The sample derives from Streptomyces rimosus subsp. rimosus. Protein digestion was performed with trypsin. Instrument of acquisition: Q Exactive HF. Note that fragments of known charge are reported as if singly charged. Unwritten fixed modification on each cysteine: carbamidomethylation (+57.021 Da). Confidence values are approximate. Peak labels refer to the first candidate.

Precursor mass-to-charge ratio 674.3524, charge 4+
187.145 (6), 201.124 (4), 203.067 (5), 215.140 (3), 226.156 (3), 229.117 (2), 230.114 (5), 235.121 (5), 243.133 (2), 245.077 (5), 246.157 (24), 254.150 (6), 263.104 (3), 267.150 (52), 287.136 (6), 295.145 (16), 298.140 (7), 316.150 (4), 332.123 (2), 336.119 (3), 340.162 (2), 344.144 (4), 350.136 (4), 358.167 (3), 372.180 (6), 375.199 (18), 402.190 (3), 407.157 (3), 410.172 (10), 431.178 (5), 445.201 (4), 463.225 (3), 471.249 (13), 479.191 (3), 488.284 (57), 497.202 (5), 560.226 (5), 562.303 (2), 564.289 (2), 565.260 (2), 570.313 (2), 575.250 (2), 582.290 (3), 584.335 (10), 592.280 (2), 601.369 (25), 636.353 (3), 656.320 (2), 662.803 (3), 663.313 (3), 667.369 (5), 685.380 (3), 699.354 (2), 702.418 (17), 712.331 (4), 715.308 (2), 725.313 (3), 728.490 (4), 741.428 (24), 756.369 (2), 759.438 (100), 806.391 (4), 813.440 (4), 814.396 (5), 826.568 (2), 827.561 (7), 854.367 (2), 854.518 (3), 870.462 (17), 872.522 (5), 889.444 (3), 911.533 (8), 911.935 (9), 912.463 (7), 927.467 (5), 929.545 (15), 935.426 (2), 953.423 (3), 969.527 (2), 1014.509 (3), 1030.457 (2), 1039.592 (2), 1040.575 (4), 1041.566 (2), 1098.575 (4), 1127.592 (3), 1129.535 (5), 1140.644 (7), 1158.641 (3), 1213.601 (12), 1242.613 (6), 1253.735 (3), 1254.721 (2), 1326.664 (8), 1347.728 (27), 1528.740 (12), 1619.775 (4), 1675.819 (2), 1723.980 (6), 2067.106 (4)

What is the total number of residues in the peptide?
24 residues in total.

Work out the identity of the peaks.
ion	m/z
internal IT-CO	187.145
internal SL	201.124
internal DS	203.067
internal IT	215.140
internal LD	229.117
internal TQ	230.114
internal PH	235.121
internal LE	243.133
internal DE	245.077
y2	246.157
internal FD	263.104
a2	267.150
internal TQG	287.136
b2	295.145
internal DSL-H2O	298.140
internal DSL	316.150
internal FDS-H2O	332.123
internal DEV	344.144
internal FDS	350.136
internal PHH	372.180
y3	375.199
b3	410.172
internal DSLD	431.178
internal VPHH	471.249
b4-H2O	479.191
y4	488.284
b4	497.202
y5-NH3	584.335
b5-H2O	592.280
y5	601.369
b11²⁺	662.803
internal PHHVIT	685.380
y6	702.418
b12²⁺	712.331
b6	725.313
y7-H2O	741.428
y7	759.438
b7	854.367
y8-H2O	854.518
y8	872.522
y9-H2O	911.533
b16²⁺	911.935
y9	929.545
b8-H2O	935.426
b8	953.423
y10-H2O	1039.592
y10-NH3	1040.575
y11-H2O	1140.644
y11	1158.641
y12-H2O	1253.735
y12-NH3	1254.721
b14-H2O	1619.775
y16-H2O	1723.980
y19-H2O	2067.106

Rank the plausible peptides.
1) FFDSLDEVPHHVITQGIGTILEAR	very high

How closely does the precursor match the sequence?
Calculated m/z 674.3526 implies an error of -0.3 ppm.

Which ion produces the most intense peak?
At m/z 759.438: y7, corresponding to the last 7 residues (GTILEAR), charge 1+.

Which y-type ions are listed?
y2, y3, y4, y5, y6, y7, y8, y9 and y11.